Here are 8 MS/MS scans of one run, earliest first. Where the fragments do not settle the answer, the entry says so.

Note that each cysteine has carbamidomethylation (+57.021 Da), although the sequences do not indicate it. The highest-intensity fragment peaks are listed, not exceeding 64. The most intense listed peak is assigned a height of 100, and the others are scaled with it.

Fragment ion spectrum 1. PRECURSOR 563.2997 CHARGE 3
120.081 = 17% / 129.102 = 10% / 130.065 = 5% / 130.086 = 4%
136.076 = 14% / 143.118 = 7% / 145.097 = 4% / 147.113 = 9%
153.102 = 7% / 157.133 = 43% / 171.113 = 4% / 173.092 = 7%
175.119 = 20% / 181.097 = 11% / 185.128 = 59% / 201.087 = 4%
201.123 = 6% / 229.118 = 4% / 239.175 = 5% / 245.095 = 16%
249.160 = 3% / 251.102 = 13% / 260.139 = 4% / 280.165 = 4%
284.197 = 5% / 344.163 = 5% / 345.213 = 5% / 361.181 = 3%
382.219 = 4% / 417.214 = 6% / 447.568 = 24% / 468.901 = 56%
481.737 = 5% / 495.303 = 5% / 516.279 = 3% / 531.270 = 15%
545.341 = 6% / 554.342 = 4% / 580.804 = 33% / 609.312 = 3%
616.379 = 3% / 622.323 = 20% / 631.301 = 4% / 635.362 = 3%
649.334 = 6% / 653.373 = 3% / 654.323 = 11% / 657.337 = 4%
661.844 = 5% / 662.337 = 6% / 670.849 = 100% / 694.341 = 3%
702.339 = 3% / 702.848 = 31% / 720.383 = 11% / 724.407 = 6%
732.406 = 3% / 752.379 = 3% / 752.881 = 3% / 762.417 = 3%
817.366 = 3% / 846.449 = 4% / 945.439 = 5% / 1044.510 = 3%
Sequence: ALVPM(+15.99)VVEQTSRGER [firm]
Ions assigned: {"a2": 157.13, "y1": 175.12, "y3²⁺": 181.10, "b2": 185.13, "b3": 284.20, "int. VPM(+15.99)": 344.16, "y3": 361.18, "y7²⁺": 417.21, "y12³⁺": 468.90, "y8²⁺": 481.74, "y9²⁺": 531.27, "y10²⁺": 580.80, "y11-CH4SO²⁺": 622.32, "y11²⁺": 654.32, "y12-CH4SO²⁺": 670.85, "y12-NH3²⁺": 694.34, "y12²⁺": 702.85, "y13-CH4SO²⁺": 720.38, "y13²⁺": 752.38, "y13²⁺ isotope": 752.88, "y8-NH3": 945.44, "y9-NH3": 1044.51}

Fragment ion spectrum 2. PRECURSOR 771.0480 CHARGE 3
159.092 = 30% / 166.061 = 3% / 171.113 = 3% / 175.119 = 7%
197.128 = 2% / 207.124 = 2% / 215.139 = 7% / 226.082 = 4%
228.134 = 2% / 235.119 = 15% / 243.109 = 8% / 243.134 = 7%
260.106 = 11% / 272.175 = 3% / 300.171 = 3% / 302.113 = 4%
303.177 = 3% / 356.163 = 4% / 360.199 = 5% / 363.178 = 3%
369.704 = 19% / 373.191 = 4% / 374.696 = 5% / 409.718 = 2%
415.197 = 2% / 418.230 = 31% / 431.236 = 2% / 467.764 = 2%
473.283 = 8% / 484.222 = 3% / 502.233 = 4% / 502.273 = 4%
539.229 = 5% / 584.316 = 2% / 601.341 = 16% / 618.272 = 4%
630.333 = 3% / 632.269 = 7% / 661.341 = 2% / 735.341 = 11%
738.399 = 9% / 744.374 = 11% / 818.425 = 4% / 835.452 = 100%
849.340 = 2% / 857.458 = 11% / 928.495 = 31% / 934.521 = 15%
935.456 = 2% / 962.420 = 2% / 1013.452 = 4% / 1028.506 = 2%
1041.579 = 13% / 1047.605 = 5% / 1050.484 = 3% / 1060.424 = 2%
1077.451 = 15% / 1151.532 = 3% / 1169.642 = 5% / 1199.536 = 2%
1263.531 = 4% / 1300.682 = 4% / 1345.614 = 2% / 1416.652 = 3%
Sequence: NQM(+15.99)DKSELDWLVPHQANLR as its M+1 isotope [firm]
Ions assigned: {"Imm-W": 159.09, "y1": 175.12, "int. VP": 197.13, "int. PH-CO": 207.12, "int. EL-CO": 215.14, "b2-NH3": 226.08, "int. NL": 228.13, "int. PH": 235.12, "b2": 243.11, "int. EL": 243.13, "int. WL-CO": 272.18, "int. WL": 300.17, "int. DW": 302.11, "int. PHQ": 363.18, "y6²⁺": 369.70, "y7-NH3²⁺": 409.72, "int. LDW": 415.20, "y7²⁺": 418.23, "y8²⁺": 467.76, "y4": 473.28, "b9²⁺": 539.23, "y5-NH3": 584.32, "y5": 601.34, "b10²⁺": 632.27, "int. PHQANL": 661.34, "y6": 738.40, "y7-NH3": 818.43, "y7": 835.45, "b7": 849.34, "y8": 934.52, "b8": 962.42, "b9-CH4SO": 1013.45, "y9": 1047.61, "b9-NH3": 1060.42, "b9": 1077.45, "b10-CH4SO": 1199.54, "b10": 1263.53}

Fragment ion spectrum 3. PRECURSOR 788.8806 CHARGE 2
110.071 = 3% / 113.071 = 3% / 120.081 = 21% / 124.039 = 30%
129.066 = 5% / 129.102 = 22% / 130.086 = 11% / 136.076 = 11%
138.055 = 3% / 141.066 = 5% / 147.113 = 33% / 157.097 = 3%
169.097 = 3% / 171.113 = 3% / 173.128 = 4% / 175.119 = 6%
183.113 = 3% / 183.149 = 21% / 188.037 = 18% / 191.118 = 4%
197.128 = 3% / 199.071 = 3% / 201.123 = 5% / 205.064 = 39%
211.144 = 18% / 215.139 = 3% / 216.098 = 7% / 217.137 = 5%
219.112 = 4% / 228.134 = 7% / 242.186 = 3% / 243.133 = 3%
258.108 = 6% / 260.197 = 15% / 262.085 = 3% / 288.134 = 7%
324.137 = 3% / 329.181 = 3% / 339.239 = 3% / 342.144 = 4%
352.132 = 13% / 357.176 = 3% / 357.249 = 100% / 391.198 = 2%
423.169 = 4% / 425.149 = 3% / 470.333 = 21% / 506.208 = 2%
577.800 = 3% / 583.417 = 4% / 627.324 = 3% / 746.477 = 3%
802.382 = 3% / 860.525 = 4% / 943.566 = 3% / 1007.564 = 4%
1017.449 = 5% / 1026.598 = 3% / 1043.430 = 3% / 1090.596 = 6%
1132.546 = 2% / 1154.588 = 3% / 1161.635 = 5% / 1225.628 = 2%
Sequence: GM(+15.99)FAMM(+31.99)NYLLPLK [tentative] / GM(+15.99)FAM(+31.99)MNYLLPLK [speculative]
Ions assigned for the first candidate: {"Imm-F": 120.08, "y1-H2O": 129.10, "y1-NH3": 130.09, "Imm-Y": 136.08, "b2-CH4SO": 141.07, "y1": 147.11, "int. LP-CO": 183.15, "int. FA-CO": 191.12, "b2": 205.06, "int. LP": 211.14, "int. FA": 219.11, "y2-H2O": 242.19, "y2": 260.20, "b3-CH4SO": 288.13, "a3": 324.14, "y3-H2O": 339.24, "b3": 352.13, "y3": 357.25, "int. NYL": 391.20, "b4": 423.17, "y4": 470.33, "y9²⁺": 577.80, "y5": 583.42, "y6": 746.48, "y7": 860.53, "b9-CH4SO": 1043.43, "y9": 1154.59, "y10": 1225.63}

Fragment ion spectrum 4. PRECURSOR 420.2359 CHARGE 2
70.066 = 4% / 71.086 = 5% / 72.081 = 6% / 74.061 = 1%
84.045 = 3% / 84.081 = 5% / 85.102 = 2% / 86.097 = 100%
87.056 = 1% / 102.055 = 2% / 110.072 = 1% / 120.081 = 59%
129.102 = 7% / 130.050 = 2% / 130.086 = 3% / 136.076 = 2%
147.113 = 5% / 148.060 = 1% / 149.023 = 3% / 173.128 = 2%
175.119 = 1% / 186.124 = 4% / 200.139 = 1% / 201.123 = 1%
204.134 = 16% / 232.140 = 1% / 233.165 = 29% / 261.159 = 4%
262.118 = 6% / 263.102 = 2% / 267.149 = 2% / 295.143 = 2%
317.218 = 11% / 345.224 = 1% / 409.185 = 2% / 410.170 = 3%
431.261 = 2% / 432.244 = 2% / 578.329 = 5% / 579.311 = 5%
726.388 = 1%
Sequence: LFFN(+0.98)IGK [firm]
Ions assigned: {"Imm-K-NH3": 84.08, "Imm-L/I": 86.10, "Imm-F": 120.08, "y1-H2O": 129.10, "y1-NH3": 130.09, "y1": 147.11, "y2-H2O": 186.12, "y2": 204.13, "a2": 233.17, "b2": 261.16, "int. FN(+0.98)": 263.10, "int. FF-CO": 267.15, "int. FF": 295.14, "y3": 317.22, "int. FFN(+0.98)": 410.17, "y4": 432.24, "y5": 579.31, "y6": 726.39}

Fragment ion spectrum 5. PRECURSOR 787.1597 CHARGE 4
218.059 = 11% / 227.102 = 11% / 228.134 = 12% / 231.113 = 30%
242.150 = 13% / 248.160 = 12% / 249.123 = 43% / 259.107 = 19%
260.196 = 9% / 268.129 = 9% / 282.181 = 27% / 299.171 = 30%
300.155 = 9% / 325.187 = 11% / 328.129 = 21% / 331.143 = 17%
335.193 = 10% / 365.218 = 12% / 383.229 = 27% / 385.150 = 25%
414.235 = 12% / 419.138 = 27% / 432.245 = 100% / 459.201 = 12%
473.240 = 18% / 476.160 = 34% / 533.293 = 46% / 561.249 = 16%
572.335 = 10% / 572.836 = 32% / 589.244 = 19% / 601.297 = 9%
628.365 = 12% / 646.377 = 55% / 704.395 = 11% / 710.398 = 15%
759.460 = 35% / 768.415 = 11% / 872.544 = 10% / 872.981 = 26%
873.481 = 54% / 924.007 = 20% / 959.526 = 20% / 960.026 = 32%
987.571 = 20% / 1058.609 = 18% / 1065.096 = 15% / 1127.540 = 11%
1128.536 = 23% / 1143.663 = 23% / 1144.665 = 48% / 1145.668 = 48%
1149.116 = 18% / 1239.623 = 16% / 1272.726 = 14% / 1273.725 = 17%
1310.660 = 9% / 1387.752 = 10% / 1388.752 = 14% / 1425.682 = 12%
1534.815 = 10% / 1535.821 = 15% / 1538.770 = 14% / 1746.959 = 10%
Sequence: EFCGIQIPERLEKDEELADLLLTPSTK as its M+1 isotope [good]
Ions assigned: {"y2": 248.16, "a2": 249.12, "b2-H2O": 259.11, "int. GIQ": 299.17, "int. LAD": 300.16, "int. CGI": 331.14, "y3": 335.19, "y4-H2O": 414.24, "b3-H2O": 419.14, "y4": 432.25, "int. CGIQ": 459.20, "b4-H2O": 476.16, "y5": 533.29, "b5-H2O": 589.24, "y6-H2O": 628.37, "y6": 646.38, "y7": 759.46, "y8": 872.54, "y9": 987.57, "y10": 1058.61, "b19-NH3²⁺": 1128.54, "y20²⁺": 1149.12}

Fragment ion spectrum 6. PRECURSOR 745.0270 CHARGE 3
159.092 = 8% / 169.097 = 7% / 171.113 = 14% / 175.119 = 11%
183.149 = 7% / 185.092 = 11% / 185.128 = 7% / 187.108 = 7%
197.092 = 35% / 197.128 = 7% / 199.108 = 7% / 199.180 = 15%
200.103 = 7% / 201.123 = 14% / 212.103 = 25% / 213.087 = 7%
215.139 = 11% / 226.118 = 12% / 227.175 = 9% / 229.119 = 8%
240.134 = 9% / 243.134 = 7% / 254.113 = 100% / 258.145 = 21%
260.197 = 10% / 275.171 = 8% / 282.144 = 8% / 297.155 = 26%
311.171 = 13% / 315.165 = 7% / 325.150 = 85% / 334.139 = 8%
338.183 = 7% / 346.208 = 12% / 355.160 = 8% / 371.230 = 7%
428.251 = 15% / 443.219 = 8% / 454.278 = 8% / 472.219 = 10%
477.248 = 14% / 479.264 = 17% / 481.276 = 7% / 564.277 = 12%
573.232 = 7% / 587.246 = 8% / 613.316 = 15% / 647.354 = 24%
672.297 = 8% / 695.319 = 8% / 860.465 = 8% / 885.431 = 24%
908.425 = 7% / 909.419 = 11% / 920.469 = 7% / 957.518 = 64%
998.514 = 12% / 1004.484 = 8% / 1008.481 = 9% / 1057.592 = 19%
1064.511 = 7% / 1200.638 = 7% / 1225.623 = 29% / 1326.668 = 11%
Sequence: VN(-17.03)GAFDPTTM(+15.99)GSVPNVGLMAQK [fair]
Ions assigned: {"a2": 169.10, "int. GL": 171.11, "int. DP-CO": 185.09, "int. SV": 187.11, "b2": 197.09, "int. VP": 197.13, "int. PT": 199.11, "int. AQ": 200.10, "int. PN": 212.10, "int. DP": 213.09, "a3": 226.12, "b3": 254.11, "y2-NH3": 258.15, "y2": 275.17, "a4": 297.16, "int. VPN": 311.17, "b4": 325.15, "int. AFD": 334.14, "y3": 346.21, "b5": 472.22, "y4": 477.25, "y9²⁺": 479.26, "int. PNVGL": 481.28, "b6": 587.25, "y6": 647.35, "y8": 860.47, "y9": 957.52, "y12": 1200.64}

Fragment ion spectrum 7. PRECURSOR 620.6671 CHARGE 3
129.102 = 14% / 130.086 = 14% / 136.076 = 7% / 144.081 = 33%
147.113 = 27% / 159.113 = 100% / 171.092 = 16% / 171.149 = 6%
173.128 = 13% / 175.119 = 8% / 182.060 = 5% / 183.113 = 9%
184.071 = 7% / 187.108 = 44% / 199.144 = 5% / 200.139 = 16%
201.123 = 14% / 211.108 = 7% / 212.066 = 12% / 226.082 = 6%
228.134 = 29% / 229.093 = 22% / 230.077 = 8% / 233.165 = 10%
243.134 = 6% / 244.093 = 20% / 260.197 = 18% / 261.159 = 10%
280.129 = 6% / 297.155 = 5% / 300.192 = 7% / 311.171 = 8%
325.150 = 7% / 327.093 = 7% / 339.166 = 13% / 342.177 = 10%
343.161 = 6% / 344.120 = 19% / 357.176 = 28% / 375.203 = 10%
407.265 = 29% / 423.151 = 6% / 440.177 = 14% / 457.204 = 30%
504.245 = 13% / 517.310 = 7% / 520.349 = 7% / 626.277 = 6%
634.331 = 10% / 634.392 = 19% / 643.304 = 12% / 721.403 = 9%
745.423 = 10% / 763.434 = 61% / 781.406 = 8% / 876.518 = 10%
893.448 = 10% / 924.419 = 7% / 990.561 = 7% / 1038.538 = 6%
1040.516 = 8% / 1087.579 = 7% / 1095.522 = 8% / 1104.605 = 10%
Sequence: SVLNNDINNIENIFIK [firm]
Ions assigned: {"y1-H2O": 129.10, "y1-NH3": 130.09, "y1": 147.11, "a2": 159.11, "b2": 187.11, "int. LN-CO": 200.14, "int. EN-H2O": 226.08, "int. LN": 228.13, "int. NN": 229.09, "int. ND": 230.08, "int. IF-CO": 233.17, "int. IE": 243.13, "int. EN": 244.09, "y2": 260.20, "int. IF": 261.16, "b3": 300.19, "int. NIE-H2O": 339.17, "int. LNN": 342.18, "int. NDI": 343.16, "int. NND": 344.12, "int. NIE": 357.18, "int. NIF": 375.20, "y3": 407.27, "int. LNND": 457.20, "int. ENIF": 504.25, "y4": 520.35, "b6-NH3": 626.28, "y5": 634.39, "b6": 643.30, "y6-H2O": 745.42, "y6": 763.43, "y7": 876.52, "y8": 990.56, "y9-NH3": 1087.58, "y9": 1104.61}

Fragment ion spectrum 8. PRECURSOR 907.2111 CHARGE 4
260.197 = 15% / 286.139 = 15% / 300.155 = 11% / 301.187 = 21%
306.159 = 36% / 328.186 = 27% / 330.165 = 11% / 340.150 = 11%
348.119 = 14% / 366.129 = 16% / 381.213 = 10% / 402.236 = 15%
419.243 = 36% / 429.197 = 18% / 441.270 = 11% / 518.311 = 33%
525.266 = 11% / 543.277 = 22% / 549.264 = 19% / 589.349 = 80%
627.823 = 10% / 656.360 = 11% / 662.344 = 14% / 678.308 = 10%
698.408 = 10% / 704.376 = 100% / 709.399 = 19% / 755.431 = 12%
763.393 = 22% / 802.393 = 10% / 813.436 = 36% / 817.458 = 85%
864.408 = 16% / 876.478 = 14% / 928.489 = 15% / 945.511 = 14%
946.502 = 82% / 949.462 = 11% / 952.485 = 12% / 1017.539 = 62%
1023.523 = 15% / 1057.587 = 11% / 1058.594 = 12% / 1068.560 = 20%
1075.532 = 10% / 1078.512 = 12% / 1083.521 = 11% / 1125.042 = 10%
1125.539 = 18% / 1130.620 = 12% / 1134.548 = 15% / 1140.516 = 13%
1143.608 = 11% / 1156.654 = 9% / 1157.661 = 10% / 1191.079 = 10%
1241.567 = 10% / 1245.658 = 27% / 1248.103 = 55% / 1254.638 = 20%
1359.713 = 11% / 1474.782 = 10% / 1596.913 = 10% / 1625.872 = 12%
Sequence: VVELKEDPTGWYEFKSEQTIDLAELDAVLMR as its M+1 isotope [firm]
Ions assigned: {"int. DAV": 286.14, "int. DLA": 300.16, "y2": 306.16, "b3": 328.19, "int. TID": 330.17, "y3": 419.24, "int. DLAE": 429.20, "b4": 441.27, "y4": 518.31, "y5": 589.35, "b11²⁺": 627.82, "b6": 698.41, "y6": 704.38, "b7": 813.44, "y7": 817.46, "y8-H2O": 928.49, "y8": 946.50, "y9": 1017.54, "b10": 1068.56, "b18²⁺": 1083.52, "b19-H2O²⁺": 1125.04, "b19-NH3²⁺": 1125.54, "y10": 1130.62, "y11": 1245.66, "b21²⁺": 1248.10, "b11": 1254.64}

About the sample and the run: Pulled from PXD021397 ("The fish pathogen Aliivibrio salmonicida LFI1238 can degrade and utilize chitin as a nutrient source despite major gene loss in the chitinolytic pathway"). Sampled organism(s): Aliivibrio salmonicida LFI1238. Cultures in minimal medium with 1% beta-chitin harvested at mid-exponential phase; supernatant, pellet and chitin-bound fractions; BugBuster lysis, TCA precipitation, short SDS-gel cleanup, in-gel trypsin digestion, C18 ZipTip; label-free LC-MS/MS on Q Exactive. Conditions of this sample: strain: LFI1238; medium: minimal medium with 1% beta-chitin as sole carbon source; time: mid-exponential phase. Cleavage enzyme: trypsin. The mass spectrometer used was Q Exactive, with HCD as the fragmentation method.